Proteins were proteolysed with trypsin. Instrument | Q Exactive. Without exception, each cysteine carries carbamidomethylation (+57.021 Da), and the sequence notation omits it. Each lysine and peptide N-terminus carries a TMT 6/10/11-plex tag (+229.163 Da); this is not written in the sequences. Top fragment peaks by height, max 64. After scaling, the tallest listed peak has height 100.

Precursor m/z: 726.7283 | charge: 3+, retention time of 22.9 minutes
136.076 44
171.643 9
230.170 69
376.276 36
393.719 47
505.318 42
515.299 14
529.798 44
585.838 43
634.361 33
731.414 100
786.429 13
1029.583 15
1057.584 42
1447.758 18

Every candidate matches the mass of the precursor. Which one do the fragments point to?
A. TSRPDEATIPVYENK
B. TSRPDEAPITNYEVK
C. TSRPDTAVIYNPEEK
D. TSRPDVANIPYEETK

C.

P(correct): 99%
Peaks accounted for: 136.076 = imm(Y), 230.170 = cleaved tag, 376.276 = y1, 393.719 = b5²⁺, 505.318 = y2, 585.838 = b9²⁺, 634.361 = y3, 731.414 = y4, 786.429 = b5, 1029.583 = a8, 1057.584 = b8